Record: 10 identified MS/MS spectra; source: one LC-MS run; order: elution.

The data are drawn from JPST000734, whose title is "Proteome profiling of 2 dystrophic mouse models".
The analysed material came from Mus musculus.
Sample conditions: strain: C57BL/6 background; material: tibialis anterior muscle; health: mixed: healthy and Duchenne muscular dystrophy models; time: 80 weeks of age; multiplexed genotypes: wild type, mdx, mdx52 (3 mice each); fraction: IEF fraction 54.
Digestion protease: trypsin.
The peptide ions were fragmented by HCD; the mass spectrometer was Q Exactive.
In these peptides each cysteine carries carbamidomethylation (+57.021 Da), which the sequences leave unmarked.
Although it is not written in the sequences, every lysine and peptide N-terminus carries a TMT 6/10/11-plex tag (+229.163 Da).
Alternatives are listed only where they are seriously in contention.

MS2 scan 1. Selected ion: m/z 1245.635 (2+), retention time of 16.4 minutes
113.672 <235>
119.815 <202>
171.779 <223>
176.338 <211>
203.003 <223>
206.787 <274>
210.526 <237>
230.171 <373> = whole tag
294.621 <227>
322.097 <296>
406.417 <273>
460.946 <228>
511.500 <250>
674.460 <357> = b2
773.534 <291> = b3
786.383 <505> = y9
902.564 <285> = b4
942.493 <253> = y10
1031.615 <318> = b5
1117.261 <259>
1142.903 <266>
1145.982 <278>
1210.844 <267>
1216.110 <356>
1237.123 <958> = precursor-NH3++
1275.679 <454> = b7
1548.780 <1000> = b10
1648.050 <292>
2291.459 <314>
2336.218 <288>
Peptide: SKVEEEDTGDRPGASGAGNR, 90%
Chemical formula: C95[13C]8H170N30[15N]2O39

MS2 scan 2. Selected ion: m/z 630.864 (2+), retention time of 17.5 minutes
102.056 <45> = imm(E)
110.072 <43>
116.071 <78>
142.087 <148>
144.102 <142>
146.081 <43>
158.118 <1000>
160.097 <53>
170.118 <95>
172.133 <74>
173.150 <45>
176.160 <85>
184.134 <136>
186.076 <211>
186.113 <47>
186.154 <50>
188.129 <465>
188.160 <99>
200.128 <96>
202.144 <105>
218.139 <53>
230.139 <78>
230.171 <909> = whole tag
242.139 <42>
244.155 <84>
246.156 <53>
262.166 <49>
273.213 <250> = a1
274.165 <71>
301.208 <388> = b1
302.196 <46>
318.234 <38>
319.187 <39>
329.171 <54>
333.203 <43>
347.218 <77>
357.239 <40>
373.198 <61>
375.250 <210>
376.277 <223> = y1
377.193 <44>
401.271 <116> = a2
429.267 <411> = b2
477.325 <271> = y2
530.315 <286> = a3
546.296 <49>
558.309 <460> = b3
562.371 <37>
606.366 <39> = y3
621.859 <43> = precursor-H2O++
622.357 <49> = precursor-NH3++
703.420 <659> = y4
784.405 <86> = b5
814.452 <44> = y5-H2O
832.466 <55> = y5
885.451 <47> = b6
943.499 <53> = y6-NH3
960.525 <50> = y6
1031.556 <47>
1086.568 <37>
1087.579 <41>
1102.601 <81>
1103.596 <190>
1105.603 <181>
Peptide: AQEPETK, 99%
Chemical formula: C49[13C]8H95N11[15N]2O18

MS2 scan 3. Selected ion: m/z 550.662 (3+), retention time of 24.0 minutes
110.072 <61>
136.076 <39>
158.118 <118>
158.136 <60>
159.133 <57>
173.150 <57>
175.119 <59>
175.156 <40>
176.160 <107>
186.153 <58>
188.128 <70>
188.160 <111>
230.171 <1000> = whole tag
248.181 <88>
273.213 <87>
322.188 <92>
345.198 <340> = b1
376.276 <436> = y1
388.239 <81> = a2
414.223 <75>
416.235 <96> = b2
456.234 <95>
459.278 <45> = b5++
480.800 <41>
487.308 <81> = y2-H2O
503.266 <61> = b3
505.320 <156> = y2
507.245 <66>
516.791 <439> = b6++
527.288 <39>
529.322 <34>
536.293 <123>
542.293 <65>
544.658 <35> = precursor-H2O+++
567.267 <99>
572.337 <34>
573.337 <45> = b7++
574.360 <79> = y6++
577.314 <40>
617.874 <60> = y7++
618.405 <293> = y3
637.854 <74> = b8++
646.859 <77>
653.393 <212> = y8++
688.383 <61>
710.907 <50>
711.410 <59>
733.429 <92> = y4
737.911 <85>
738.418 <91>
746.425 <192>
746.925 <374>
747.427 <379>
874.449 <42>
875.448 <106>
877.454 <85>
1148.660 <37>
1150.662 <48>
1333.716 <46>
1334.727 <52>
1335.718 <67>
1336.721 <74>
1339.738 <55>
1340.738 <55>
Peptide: DASGKDIEK, 99%
Chemical formula: C63[13C]12H127N14[15N]3O23

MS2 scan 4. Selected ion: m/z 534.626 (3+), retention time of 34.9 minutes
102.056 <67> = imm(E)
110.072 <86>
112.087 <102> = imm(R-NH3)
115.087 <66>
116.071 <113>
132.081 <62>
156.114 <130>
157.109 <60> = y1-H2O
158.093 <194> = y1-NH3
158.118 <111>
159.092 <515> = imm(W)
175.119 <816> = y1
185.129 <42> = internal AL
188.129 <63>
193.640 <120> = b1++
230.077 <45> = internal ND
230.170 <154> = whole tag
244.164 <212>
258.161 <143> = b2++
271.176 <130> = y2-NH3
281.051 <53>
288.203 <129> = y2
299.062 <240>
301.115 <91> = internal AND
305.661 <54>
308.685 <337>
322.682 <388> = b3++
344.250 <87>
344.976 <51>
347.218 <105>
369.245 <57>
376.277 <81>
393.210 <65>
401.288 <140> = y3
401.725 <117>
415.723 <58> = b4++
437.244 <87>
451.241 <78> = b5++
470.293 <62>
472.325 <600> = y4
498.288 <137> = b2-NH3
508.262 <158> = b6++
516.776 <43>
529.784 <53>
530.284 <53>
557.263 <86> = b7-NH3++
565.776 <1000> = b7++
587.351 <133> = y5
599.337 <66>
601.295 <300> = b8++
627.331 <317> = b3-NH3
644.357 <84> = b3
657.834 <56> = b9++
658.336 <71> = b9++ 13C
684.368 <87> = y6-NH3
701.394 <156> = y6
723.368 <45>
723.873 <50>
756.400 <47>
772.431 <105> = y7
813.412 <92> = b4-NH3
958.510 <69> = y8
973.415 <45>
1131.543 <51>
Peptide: REEWANDALLR, 99%
Chemical formula: C67[13C]4H113N20[15N]O21

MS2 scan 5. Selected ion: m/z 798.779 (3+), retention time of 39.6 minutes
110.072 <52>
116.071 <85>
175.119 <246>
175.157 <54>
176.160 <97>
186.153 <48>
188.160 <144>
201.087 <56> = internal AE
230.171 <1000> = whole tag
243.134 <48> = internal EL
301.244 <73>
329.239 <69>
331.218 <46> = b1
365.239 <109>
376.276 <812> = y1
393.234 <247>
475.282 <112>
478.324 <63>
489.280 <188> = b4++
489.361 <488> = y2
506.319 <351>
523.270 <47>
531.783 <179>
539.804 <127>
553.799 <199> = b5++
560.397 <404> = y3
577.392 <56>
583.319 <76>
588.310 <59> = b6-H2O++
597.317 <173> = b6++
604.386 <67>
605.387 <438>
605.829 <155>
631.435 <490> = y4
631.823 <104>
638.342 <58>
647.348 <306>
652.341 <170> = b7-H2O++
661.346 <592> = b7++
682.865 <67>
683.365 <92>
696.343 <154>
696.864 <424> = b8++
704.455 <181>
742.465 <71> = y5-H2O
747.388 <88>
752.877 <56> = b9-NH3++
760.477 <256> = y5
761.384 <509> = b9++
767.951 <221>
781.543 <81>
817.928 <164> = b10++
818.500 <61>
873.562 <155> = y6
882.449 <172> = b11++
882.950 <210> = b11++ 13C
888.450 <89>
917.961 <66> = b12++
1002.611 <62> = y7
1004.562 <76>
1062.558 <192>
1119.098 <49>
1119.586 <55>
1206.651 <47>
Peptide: TKCEESQAELEAALK, 99%
Chemical formula: C94[13C]12H179N22[15N]3O34S

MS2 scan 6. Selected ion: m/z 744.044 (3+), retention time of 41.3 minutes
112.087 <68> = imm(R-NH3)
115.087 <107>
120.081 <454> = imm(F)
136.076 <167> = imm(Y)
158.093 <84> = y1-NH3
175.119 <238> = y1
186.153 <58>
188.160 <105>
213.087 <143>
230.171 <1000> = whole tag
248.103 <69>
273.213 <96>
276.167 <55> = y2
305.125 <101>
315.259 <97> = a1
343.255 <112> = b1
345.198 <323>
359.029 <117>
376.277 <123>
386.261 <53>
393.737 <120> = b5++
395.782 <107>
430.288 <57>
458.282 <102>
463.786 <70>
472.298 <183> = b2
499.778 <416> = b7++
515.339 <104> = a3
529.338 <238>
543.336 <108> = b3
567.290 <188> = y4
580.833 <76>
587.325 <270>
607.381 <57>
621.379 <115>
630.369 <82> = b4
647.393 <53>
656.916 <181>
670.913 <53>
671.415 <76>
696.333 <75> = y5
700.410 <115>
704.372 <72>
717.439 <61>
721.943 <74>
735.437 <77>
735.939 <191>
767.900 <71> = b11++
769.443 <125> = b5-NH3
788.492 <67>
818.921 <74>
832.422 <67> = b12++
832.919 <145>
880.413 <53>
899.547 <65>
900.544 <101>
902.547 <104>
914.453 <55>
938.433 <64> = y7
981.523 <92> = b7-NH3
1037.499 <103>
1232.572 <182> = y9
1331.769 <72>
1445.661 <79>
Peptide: LEASRPDFFNQEYQTR, 99%
Chemical formula: C96[13C]4H149N26[15N]O31

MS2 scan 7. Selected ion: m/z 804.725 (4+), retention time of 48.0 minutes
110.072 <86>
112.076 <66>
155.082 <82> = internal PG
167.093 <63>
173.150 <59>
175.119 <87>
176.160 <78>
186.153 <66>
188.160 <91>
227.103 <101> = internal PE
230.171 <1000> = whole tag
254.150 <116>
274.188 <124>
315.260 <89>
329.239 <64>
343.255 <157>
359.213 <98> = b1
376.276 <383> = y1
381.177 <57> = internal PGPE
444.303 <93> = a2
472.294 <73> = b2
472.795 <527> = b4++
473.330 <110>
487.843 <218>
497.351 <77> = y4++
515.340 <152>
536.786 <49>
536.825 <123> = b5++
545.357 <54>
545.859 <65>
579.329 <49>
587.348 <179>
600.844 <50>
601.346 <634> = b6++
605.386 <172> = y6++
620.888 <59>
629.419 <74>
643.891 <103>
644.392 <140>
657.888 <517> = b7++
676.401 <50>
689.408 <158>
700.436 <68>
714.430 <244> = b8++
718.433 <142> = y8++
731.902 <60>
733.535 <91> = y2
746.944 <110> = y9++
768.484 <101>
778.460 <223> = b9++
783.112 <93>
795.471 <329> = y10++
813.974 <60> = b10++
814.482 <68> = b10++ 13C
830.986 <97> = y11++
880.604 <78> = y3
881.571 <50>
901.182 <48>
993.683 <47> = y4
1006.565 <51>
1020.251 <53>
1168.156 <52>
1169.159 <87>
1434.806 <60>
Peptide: ELKDQELIQAPGPESELFKK, 99%
Chemical formula: C135[13C]16H247N29[15N]4O42

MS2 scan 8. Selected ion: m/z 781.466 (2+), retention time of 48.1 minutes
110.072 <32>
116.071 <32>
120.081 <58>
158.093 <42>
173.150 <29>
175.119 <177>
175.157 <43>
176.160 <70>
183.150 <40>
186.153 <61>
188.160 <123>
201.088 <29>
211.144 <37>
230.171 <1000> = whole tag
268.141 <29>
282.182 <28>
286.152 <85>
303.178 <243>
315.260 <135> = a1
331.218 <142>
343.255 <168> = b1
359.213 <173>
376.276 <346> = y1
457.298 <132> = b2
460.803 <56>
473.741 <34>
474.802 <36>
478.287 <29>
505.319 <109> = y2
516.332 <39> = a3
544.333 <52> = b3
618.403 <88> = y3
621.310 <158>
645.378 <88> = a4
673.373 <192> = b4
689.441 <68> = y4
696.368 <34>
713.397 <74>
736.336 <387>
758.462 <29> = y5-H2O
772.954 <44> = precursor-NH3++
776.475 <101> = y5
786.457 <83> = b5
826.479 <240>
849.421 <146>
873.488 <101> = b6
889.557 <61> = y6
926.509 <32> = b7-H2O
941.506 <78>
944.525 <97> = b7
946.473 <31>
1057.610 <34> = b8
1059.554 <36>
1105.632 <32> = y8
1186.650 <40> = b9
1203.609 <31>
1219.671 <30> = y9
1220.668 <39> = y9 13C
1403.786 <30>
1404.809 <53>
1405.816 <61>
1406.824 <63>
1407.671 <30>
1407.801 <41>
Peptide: LNSELSALEK, 99%
Chemical formula: C63[13C]8H122N14[15N]2O22
Likely also present: EFDDLPLAEQR, 2+, precursor 781.41. Ions: y1 175.119, y2 303.178, b3 621.310, y6 713.397, b4 736.336, y7 826.479, b5 849.421, y8 941.506, b6 946.473, b7 1059.554, y10 1203.609

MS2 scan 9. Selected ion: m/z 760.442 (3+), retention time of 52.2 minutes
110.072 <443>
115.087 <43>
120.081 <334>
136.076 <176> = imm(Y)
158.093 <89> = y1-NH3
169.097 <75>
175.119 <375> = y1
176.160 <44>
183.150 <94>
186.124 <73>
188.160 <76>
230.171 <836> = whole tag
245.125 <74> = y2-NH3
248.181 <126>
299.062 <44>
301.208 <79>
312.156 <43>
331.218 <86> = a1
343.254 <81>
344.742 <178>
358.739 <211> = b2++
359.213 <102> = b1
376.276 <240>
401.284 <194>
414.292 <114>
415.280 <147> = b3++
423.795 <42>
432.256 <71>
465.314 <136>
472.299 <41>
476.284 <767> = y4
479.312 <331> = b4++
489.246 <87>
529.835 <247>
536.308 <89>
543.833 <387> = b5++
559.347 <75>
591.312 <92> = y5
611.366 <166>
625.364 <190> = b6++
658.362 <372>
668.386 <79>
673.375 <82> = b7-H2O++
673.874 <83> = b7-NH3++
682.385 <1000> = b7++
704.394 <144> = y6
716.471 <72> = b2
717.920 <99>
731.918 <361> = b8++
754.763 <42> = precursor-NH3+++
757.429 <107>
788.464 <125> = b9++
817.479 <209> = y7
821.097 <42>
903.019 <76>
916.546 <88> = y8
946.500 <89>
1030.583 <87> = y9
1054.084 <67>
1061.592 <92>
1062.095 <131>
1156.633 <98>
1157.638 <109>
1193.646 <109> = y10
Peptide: EKIQEYNVLLDTLSR, 99%
Chemical formula: C96[13C]8H173N23[15N]2O31

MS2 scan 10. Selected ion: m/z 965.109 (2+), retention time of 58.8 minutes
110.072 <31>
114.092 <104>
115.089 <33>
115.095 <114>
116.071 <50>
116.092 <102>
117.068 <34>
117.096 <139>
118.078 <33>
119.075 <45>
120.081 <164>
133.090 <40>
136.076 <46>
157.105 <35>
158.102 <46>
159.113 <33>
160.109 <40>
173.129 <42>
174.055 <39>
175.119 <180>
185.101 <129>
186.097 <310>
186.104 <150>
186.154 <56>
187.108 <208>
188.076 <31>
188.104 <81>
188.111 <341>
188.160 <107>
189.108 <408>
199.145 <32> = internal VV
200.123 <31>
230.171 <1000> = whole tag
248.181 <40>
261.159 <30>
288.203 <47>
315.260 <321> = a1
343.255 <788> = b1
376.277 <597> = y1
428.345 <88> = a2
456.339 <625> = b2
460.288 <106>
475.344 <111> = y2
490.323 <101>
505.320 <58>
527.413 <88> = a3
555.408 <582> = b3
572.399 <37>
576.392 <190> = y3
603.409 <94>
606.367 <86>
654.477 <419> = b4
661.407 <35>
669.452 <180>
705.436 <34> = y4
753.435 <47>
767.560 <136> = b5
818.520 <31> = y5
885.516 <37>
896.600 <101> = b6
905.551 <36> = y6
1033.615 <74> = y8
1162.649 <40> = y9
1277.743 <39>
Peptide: LIVVLEGASLETVK, 99%
Chemical formula: C83[13C]8H159N17[15N]2O25